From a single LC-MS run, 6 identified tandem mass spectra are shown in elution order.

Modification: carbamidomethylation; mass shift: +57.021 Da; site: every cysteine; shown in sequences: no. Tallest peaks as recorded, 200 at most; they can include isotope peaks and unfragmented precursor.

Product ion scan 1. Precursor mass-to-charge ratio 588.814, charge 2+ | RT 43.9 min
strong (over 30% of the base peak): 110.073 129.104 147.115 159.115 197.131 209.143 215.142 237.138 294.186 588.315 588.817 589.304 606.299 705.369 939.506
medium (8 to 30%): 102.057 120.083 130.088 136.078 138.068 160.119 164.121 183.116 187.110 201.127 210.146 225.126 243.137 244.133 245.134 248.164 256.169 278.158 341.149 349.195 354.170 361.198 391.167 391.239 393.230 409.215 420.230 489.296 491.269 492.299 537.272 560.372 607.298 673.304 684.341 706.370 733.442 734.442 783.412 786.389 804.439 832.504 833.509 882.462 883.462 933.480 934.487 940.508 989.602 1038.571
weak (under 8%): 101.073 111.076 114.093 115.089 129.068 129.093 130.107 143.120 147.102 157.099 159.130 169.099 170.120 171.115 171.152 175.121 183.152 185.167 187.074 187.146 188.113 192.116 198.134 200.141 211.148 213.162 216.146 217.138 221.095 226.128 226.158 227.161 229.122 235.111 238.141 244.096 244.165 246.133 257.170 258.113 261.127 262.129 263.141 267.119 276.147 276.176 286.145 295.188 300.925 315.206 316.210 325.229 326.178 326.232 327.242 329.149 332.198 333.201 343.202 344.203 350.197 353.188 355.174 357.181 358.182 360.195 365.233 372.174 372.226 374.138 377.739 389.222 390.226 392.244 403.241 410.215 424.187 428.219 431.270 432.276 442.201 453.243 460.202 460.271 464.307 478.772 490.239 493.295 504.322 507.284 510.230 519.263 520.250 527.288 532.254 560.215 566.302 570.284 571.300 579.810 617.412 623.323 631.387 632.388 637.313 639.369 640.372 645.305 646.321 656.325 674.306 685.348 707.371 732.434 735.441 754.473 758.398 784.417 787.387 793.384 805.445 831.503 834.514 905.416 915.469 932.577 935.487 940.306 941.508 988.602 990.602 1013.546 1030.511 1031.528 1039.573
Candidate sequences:
#1 EIEVVDAAAMK isolated at M+1 99%
Peak assignments:
215.142  a2
129.104  y1-18
147.115  y1
705.369  y7
606.299  y6
354.170  b3-18
933.480  y9
225.126  b2-18
130.088  y1-17
102.057  a1
491.269  y5
804.439  y8
243.137  b2
706.370  y7 M+1
349.195  y3
934.487  y9 M+1
607.298  y6 M+1
420.230  y4
278.158  y2
805.445  y8 M+1
329.149  internal DAAA
216.146  a2 M+1
453.243  b4-18
286.145  internal VDA
355.174  b3-18 M+1
130.107  y1-18 M+1
357.181  internal VDAA
707.371  y7 M+2
915.469  y9-18
935.487  y9 M+2
261.127  y2-17
258.113  internal DAA
226.128  b2-18 M+1
353.188  y7^2
350.197  y3 M+1

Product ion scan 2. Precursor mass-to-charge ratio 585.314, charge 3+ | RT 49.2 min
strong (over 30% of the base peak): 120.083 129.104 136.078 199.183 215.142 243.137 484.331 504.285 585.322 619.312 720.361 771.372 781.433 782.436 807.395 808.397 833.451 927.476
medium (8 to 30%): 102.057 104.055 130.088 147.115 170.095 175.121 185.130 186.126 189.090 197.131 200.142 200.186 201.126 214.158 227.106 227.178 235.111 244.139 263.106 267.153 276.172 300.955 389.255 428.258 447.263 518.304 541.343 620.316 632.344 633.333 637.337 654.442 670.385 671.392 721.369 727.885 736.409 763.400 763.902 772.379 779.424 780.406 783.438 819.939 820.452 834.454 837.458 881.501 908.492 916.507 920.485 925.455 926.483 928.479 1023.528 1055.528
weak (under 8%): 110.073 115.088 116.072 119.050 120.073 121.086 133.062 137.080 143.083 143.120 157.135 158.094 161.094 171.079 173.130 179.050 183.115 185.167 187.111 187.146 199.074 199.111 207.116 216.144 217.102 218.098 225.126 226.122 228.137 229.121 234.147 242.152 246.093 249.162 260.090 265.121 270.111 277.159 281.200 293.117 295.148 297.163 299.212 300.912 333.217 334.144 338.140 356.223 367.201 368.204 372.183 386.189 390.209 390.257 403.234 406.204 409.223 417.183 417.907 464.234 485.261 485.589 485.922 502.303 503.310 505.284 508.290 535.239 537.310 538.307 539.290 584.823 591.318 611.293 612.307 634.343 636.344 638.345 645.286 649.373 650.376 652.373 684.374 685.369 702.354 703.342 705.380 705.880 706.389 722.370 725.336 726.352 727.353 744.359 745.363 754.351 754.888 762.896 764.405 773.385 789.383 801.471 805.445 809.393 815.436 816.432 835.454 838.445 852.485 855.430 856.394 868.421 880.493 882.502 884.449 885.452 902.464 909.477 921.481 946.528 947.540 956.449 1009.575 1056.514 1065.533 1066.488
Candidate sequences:
#1 GKIEIEYLSTDDLTR isolated at M+1 99%
Peak assignments:
807.395  y7
136.078  Y immonium
720.361  y6
619.312  y5
833.451  b7
504.285  y4
808.397  y7 M+1
175.121  y1
670.385  b6
389.255  y3
834.454  b7 M+1
186.126  b2
721.369  y6 M+1
102.057  E immonium
620.316  y5 M+1
920.485  y8
541.343  b5
671.392  b6 M+1
276.172  y2
428.258  b4
815.436  b7-18
505.284  y4 M+1
809.393  y7 M+2
789.383  y7-18
702.354  y6-18
652.373  b6-18
299.212  b3
406.204  internal IEY
946.528  b8
281.200  b3-18
137.080  Y immonium M+1
356.223  internal IEI
390.257  y3 M+1
921.481  y8 M+1
835.454  b7 M+2
902.464  y8-18
158.094  y1-17
816.432  b7-18 M+1
703.342  y6-17
722.370  y6 M+2
372.183  internal EIE
1065.533  y9-18

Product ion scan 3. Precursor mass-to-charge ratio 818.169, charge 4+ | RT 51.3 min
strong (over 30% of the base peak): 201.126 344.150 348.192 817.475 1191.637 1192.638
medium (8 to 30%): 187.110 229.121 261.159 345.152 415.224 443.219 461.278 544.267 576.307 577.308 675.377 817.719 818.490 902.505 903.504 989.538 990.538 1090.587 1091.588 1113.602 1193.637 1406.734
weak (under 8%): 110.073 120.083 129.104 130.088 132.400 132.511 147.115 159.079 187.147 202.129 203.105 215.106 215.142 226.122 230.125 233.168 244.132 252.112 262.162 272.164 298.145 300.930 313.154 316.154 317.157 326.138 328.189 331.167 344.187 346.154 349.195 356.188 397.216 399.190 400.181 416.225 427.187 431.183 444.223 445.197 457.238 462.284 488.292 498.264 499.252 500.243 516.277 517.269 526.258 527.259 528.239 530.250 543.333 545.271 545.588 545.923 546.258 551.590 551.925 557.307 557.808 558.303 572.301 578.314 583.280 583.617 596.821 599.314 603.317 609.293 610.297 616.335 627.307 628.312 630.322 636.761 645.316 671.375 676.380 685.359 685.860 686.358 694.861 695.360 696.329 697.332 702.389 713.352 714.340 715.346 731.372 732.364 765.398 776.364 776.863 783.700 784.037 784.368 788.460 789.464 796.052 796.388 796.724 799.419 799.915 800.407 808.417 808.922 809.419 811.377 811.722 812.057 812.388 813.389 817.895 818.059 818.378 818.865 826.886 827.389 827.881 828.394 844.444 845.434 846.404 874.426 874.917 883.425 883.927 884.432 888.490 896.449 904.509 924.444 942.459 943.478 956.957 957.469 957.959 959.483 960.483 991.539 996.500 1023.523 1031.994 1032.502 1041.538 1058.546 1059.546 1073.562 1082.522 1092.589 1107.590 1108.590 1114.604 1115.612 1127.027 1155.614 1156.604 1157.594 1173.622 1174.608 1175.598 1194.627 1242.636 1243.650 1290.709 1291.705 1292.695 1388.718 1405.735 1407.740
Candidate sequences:
#1 NHFGGVVHDQSSTGQTLFIEPQSVVDLNNK isolated at M+2 90%
Peak assignments:
1406.734  y26^2
261.159  y2
1113.602  y10
147.115  y1
557.307  y10^2
1114.604  y10 M+1
120.083  F immonium
129.104  y1-18
826.886  b16^2
827.389  b16^2 M+1
557.808  y10^2 M+1
883.927  b17^2 M+1
883.425  b17^2
298.145  b6-17^2
776.364  b15^2
776.863  b15^2 M+1
874.426  b17-18^2
356.188  b7^2
399.190  b3
702.389  y6
956.957  b18^2
130.088  y1-17
888.490  y8
252.112  b2
1115.612  y10 M+2
110.073  H immonium
551.590  b16^3
488.292  y4
603.317  y5
262.162  y2 M+1
686.358  y6-17 M+1
1242.636  y11
551.925  b16^3 M+1
244.132  y2-17
685.359  y6-17
884.432  b17^2 M+2
1243.650  y11 M+1

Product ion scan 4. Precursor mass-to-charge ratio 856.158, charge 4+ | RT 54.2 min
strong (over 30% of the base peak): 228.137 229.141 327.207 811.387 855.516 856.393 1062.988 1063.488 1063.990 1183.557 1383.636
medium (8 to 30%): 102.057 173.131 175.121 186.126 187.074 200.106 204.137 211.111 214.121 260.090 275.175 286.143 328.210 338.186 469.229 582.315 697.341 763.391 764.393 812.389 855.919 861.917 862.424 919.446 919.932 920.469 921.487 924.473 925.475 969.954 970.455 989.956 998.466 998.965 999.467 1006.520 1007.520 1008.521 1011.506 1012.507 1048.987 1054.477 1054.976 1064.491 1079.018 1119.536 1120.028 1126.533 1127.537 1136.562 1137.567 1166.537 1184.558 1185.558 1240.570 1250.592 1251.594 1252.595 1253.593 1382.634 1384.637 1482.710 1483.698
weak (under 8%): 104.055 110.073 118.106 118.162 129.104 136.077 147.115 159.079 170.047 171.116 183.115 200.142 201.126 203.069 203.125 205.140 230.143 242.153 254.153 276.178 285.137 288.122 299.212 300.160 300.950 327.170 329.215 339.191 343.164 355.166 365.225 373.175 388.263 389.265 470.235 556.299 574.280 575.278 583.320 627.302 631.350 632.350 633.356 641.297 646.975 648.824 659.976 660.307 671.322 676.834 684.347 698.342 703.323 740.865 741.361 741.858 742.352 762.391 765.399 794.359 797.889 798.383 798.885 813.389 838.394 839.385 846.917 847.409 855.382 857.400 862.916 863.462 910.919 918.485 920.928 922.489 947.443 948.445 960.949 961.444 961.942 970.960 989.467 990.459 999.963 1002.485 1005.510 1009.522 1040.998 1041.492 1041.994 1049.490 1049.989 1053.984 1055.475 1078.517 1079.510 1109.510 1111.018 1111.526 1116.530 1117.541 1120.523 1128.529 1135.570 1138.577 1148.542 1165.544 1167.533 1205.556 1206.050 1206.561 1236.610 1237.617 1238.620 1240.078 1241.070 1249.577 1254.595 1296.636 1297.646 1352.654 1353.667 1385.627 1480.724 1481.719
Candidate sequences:
#1 LGEFSHSMLNHVQNQDTGEIGDSLNDLMYR isolated at M+1 99%
Peak assignments:
228.137  internal LN
1063.488  b19^2 M+1
1062.988  b19^2
811.387  y6
1183.557  y10
1063.990  b19^2 M+2
229.141  internal LN M+1
582.315  y4
697.341  y5
1184.558  y10 M+1
812.389  y6 M+1
338.186  y2
469.229  y3
1011.506  y8
998.466  b18^2
175.121  y1
924.473  y7
998.965  b18^2 M+1
1054.477  b19-17^2
1126.533  y9
102.057  E immonium
1064.491  b19^2 M+3
970.455  b17^2 M+1
1119.536  b20^2
187.074  internal GE
1482.710  y13
969.954  b17^2
1054.976  b19-17^2 M+1
862.424  b15^2 M+1
1120.028  b20^2 M+1
989.956  b18-17^2
861.917  b15^2
1166.537  y10-17
999.467  b18^2 M+2
1127.537  y9 M+1
286.143  internal IGD
1240.570  b23-18^2 M+1
1012.507  y8 M+1
1185.558  y10 M+2
925.475  y7 M+1
173.131  internal SL-28
260.090  internal GDS
1240.078  b23-18^2
1120.523  b20^2 M+2
813.389  y6 M+2
1165.544  y10-18
797.889  b14^2
698.342  y5 M+1
740.865  b13^2
989.467  b18-18^2
183.115  internal SL-18
1053.984  b19-18^2
960.949  b17-18^2
583.320  y4 M+1
961.444  b17-18^2 M+1
1481.719  b13 M+1
741.361  b13^2 M+1
1055.475  b19-17^2 M+2
798.383  b14^2 M+1
1352.654  b12
1296.636  y11
470.235  y3 M+1
990.459  b18-17^2 M+1
230.143  internal LN M+2
741.858  b13^2 M+2
171.116  b2
1206.050  b22^2 M+1
1167.533  y10-17 M+1
794.359  y6-17
1241.070  b23-18^2 M+2
343.164  internal LND
646.975  b17^3
1116.530  b10
200.142  internal LN-28
201.126  internal SL
671.322  b6
970.960  b17^2 M+2
300.160  b3
1002.485  b9
104.055  M immonium
288.122  internal TGE
339.191  y2 M+1
961.942  b17-18^2 M+2
110.073  H immonium
1480.724  b13
203.069  internal DS
1205.556  b22^2
1353.667  b12 M+1
648.824  y11^2
1111.018  b20-17^2
798.885  b14^2 M+2
373.175  internal IGDS
910.919  b16-17^2
1111.526  b20-17^2 M+1
1206.561  b22^2 M+2
999.963  b18^2 M+3
136.077  Y immonium
676.834  b12^2
1109.510  y9-17
1297.646  y11 M+1
627.302  b11^2
1117.541  b10 M+1
159.079  internal TG

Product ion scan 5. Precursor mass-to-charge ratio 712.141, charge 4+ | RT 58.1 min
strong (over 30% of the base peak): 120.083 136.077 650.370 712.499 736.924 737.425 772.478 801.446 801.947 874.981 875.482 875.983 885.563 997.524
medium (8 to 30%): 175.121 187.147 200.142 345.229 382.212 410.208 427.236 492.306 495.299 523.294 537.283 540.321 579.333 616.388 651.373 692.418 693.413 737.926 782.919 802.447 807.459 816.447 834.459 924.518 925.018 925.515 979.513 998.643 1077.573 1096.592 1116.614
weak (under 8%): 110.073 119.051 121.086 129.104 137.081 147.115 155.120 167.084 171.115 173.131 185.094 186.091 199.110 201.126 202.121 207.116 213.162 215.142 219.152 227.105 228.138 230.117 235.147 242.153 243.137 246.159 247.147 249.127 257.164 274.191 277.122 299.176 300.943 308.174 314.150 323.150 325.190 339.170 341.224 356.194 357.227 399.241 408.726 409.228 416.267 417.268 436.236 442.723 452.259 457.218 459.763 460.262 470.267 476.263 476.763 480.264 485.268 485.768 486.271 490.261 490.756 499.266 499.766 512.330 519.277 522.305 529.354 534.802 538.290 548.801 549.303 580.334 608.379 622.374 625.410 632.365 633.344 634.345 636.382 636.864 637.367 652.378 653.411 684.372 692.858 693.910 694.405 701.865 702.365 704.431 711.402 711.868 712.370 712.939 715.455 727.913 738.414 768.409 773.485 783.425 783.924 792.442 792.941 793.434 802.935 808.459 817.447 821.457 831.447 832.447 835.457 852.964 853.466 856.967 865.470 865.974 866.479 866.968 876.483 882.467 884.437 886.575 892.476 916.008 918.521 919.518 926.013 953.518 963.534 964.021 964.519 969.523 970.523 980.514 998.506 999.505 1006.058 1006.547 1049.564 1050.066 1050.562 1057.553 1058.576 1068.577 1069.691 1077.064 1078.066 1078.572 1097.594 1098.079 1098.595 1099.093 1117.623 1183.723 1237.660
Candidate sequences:
#1 TLGAHGIPSYVFESLRPTPELSFAVR isolated at M+1 99%
Peak assignments:
874.981  y15^2
875.482  y15^2 M+1
801.446  y14^2
736.924  y13^2
120.083  F immonium
650.370  b7
136.077  Y immonium
801.947  y14^2 M+1
875.983  y15^2 M+2
737.425  y13^2 M+1
997.524  b10
579.333  y5
924.518  y16^2
925.018  y16^2 M+1
1096.592  b11
693.413  y12^2
816.447  b9-18
802.447  y14^2 M+2
692.418  y6
834.459  b9
651.373  b7 M+1
979.513  b10-18
175.121  y1
345.229  y3
1116.614  y10
537.283  b6
737.926  y13^2 M+2
187.147  a2
925.515  y16^2 M+2
1077.573  b20^2 M+1
1097.594  b11 M+1
249.127  internal FE-28
622.374  a7
792.442  y14-18^2
865.974  y15-18^2
876.483  y15^2 M+3
1098.595  b11 M+2
277.122  internal FE
580.334  y5 M+1
1077.064  b20^2
866.479  y15-18^2 M+1
792.941  y14-18^2 M+1
499.266  b10^2
219.152  internal VF-28
693.910  y12^2 M+1
918.521  y8
835.457  b9 M+1
490.261  b10-18^2
459.763  y8^2
980.514  b10-18 M+1
171.115  internal LG
817.447  b9-18 M+1
964.519  b18^2 M+1
636.864  y11^2
480.264  b5
1117.623  y10 M+1
632.365  b7-18
548.801  b11^2
969.523  a10
821.457  y7
964.021  b18^2
1049.564  y18^2
637.367  y11^2 M+1
1078.066  b20^2 M+2
247.147  internal VF
215.142  b2
227.105  internal PE
1006.058  y17^2
499.766  b10^2 M+1
549.303  b11^2 M+1
727.913  y13-18^2
121.086  F immonium M+1
243.137  internal EL
694.405  y12^2 M+2
137.081  Y immonium M+1
185.094  internal PS
242.153  internal LGA
274.191  y2
538.290  b6 M+1
919.518  y8 M+1
110.073  H immonium
323.150  internal GAHG
409.228  b9-18^2 M+1
1050.066  y18^2 M+1
201.126  internal SL
460.262  y8^2 M+1
970.523  a10 M+1
325.190  b4-18
916.008  y16-17^2
199.110  internal PT
1050.562  y18^2 M+2
1078.572  b20^2 M+3
308.174  internal HGI
486.271  internal ESLR
408.726  b9-18^2
519.277  b6-18
926.013  y16^2 M+3
652.378  b7 M+2
357.227  internal SLR
257.164  y2-17
167.084  internal PS-18
173.131  internal SL-28

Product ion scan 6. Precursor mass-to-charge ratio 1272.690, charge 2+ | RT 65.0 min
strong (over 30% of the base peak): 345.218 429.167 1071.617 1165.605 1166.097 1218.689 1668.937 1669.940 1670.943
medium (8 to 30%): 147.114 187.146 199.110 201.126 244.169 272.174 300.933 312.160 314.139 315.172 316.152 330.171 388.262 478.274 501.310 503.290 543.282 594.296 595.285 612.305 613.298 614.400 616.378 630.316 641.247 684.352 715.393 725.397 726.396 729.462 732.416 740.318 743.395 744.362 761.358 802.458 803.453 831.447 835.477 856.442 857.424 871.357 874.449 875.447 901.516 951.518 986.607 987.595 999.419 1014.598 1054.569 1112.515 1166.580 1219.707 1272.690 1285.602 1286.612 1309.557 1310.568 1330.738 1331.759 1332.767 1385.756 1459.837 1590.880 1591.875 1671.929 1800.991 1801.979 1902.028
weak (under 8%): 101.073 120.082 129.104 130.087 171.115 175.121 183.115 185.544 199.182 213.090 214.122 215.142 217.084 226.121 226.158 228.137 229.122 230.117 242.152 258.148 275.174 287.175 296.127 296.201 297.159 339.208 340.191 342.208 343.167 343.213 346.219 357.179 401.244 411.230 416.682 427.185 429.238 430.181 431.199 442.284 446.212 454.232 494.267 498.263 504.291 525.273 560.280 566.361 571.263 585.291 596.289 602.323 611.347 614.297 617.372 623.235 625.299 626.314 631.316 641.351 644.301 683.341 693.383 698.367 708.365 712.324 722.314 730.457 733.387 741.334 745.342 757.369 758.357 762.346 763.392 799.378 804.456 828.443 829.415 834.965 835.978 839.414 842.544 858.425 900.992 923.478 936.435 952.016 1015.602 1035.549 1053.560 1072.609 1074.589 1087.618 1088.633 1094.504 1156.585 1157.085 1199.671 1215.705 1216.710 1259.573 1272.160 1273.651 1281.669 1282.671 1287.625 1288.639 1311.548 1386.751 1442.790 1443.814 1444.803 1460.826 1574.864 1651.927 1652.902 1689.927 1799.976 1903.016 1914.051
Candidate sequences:
#1 ISEVNSLMPQLDQTGSLILDLQK isolated at M+2 85%
#2 ISEVNSLMPQ(+0.98)LDQTGSLILDLQK isolated at M+1 10%
Peak assignments (best match):
1669.940  y15 M+1
1670.943  y15 M+2
1668.937  y15
616.378  y5
1800.991  y16 M+1
312.160  b3-18
612.305  b6-18
503.290  y4
857.424  b8-17
743.395  b7
315.172  internal NSL
725.397  b7-18
630.316  b6
874.449  b8
613.298  b6-17
543.282  b5
1801.979  y16 M+2
726.396  b7-18 M+1
1330.738  y12
316.152  internal SEV
201.126  b2
147.114  y1
388.262  y3
330.171  b3
986.607  y9
729.462  y6
856.442  b8-18
875.447  b8 M+1
429.238  b4
858.425  b8-17 M+1
129.104  y1-18
834.965  y15^2
631.316  b6 M+1
446.212  internal NSLM
275.174  y2
258.148  y2-17
1799.976  y16
602.323  a6
504.291  y4 M+1
1443.814  y13
401.244  a4
1216.710  y11 M+1
183.115  b2-18
297.159  internal NSL-18
683.341  internal PQLDQT
1215.705  y11
1651.927  y15-17
525.273  b5-18
342.208  internal ILD
614.297  b6-17 M+1
411.230  b4-18
454.232  internal PQLD
842.544  y7
343.167  internal EVN
339.208  internal PQL
101.073  Q immonium
357.179  internal QLD
130.087  y1-17

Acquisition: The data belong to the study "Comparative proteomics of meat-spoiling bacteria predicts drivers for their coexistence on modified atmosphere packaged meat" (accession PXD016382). Experimental condition: material: bacterial cells; medium: meat simulation medium; time: exponential growth phase. Protease for the digest: trypsin. Precursors were fragmented using HCD; instrument: Q Exactive HF-X.